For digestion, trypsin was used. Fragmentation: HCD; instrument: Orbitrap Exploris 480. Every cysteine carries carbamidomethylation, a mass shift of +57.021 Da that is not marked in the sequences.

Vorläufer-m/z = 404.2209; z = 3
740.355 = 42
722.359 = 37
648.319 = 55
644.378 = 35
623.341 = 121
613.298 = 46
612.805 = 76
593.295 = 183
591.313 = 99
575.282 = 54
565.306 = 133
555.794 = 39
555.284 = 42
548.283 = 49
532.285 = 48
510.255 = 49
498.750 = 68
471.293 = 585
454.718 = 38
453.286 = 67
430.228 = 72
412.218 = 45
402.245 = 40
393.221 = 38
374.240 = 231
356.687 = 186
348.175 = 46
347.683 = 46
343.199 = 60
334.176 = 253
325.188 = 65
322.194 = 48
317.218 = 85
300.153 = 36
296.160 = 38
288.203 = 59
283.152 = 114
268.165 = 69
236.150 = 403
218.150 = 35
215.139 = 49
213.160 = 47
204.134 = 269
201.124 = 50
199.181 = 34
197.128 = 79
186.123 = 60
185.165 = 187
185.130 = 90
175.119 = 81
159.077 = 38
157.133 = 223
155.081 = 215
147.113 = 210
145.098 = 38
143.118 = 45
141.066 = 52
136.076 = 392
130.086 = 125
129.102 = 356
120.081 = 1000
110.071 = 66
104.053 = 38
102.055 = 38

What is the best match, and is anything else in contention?
ATKEYFPGIGK 0.99

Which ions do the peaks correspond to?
{"147.113": "y1", "204.134": "y2", "317.218": "y3", "374.240": "y4", "471.293": "y5", "236.150": "y5²⁺", "430.228": "b4", "593.295": "b5", "740.355": "b6", "129.102": "y1-H2O", "130.086": "y1-NH3", "186.123": "y2-H2O", "155.081": "b2-H2O", "412.218": "b4-H2O", "575.282": "b5-H2O", "145.098": "a2", "268.165": "PGI internal", "325.188": "PGIG internal", "102.055": "imm. E", "120.081": "imm. F", "136.076": "imm. Y"}